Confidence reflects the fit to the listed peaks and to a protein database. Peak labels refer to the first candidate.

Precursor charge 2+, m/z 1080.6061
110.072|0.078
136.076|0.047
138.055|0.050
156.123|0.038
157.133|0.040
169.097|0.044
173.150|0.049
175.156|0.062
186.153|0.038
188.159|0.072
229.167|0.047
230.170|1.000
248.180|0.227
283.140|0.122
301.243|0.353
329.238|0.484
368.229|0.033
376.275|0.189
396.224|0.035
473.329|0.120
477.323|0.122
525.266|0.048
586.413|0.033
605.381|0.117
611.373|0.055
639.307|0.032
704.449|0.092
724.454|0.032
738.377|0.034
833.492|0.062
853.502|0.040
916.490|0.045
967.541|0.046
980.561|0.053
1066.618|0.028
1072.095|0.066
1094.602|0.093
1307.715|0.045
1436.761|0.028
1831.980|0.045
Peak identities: 376.275 y1 +K[TMT6plex]; 477.323 y2 +T; 605.381 y3 +Q; 704.449 y4 +V; 833.492 y5 +E; 980.561 y6 +F; 1094.602 y7 +N; 1307.715 y9 +NV; 1436.761 y10 +E; 1831.980 y14; 916.490 y14^2+; 329.238 b1 +[TMT6plex]-V; 611.373 b4 +PAN; 724.454 b5 +L; 853.502 b6 +E; 967.541 b7 +N; 1066.618 b8 +V; 301.243 a1; 1072.095 parent-NH3^2+; 169.097 internal PA; 283.140 internal PAN; 396.224 internal PANL; 525.266 internal PANLE; 639.307 internal PANLEN; 230.170 whole tag
Top hit: [TMT6plex]-VPANLENVNFEVQTK[TMT6plex]
Probability correct: 0.99
PTMs: a TMT 6/10/11-plex tag on the N-terminus and a TMT 6/10/11-plex tag on K15
Elemental formula: C91[13C]8H160N22[15N]2O29
Precursor error: -0.7 ppm
Share of listed intensity explained: 77%
Species: Bos taurus
Residues the ladder does not order: P2-N4

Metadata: The sample was sourced from Bos taurus. BCA protein assay; 35 µg protein reduced (DTT), alkylated (IAA), acetone-precipitated, trypsin-digested; TMT sixplex labelling with pooled internal standard; DDA LC-MS/MS on Q Exactive. The sample: material: serum. Protease for the digest: trypsin. The spectra were recorded on Q Exactive.